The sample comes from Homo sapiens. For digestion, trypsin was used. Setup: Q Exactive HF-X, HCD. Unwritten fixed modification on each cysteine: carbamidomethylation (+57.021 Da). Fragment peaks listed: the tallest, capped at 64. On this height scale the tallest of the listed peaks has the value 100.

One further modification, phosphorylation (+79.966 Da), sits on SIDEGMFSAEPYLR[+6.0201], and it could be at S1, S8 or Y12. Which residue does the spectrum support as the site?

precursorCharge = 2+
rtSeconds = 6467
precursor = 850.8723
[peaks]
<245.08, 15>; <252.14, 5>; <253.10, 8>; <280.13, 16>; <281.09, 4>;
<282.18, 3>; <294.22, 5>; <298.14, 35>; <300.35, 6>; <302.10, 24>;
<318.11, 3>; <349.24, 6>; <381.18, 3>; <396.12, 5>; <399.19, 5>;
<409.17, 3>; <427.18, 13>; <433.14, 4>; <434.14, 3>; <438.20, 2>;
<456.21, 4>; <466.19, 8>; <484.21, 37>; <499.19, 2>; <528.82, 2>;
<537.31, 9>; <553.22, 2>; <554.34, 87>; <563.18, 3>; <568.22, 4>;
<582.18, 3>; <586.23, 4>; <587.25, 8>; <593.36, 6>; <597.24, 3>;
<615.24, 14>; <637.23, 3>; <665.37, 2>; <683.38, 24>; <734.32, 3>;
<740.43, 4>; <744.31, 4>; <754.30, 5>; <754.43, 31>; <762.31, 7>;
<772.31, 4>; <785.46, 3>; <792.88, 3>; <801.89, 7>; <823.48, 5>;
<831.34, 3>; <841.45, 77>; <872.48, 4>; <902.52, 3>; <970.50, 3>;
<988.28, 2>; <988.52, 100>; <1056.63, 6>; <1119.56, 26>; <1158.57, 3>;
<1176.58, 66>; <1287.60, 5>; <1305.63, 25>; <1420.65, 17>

The site turns out to be S1: S[+79.9663]IDEGMFSAEPYLR[+6.0201]. Take y7 at 841.45, y8 at 988.52 and y10 at 1176.58: this evidence fits S1 and not S8. ion(s): y4 at 554.34, y7 at 841.45 and y8 at 988.52 | fits: S1 | does not fit: Y12.

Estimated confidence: 99%
Peak annotations:
y2	294.22
y4	554.34
y5	683.38
y6	754.43
y7	841.45
y8	988.52
y9	1119.56
y10	1176.58
y11	1305.63
y12	1420.65
b2	281.09
b3	396.12
b5	582.18
y4-NH3	537.31
y5-H2O	665.37
y8-H2O	970.50
y10-H2O	1158.57
b3-H3PO4	298.14
b4-H3PO4	427.18
b5-H3PO4	484.21
b6-H3PO4	615.24
b7-H3PO4	762.31
a2	253.10
parent-H3PO4++	801.89
internal-DE	245.08
internal-DEG	302.10
internal-EGM	318.11
internal-DEGM	433.14